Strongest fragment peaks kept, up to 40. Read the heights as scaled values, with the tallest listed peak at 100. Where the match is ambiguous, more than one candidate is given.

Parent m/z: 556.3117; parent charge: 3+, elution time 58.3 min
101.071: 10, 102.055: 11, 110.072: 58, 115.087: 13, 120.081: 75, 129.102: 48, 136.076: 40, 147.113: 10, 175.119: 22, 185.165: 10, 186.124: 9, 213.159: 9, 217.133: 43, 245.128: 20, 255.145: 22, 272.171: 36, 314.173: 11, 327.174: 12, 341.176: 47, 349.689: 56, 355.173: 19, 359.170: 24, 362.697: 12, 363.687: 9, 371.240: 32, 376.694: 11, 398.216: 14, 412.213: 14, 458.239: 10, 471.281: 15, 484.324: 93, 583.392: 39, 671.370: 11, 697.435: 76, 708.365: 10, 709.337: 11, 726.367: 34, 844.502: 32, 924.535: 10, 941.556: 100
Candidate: HKQNFAPFNVLVPR, 0.98
Elemental formula: C78H119N23O18
Theoretical neutral mass: 1665.9103 Da
Precursor error: +1.8 ppm
From protein: Ciliary microtubule-associated protein 3 (CIMAP3, Q8TCI5)
Location: 105-118
Precursor neutral mass: 1665.913 Da
Peak labels: Q immonium (101.071), H immonium (110.072), F immonium (120.081), y1 (175.119), internal-VL-CO (185.165), y3++ (186.124), internal-VL (213.159), internal-PF-CO (217.133), internal-PF (245.128), y2-NH3 (255.145), y2 (272.171), b6-NH3++ (355.173), internal-PFN (359.170), b6++ (363.687), y3 (371.240), b7++ (412.213), internal-PFNV (458.239), y8++ (471.281), y4 (484.324), y5 (583.392), y6 (697.435), b6-NH3 (709.337), b6 (726.367), y7 (844.502), y8-NH3 (924.535), y8 (941.556)

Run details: The analysed material came from Homo sapiens. The sample: material: ejaculated spermatozoa. enzyme=trypsin. MS/MS fragmentation: HCD.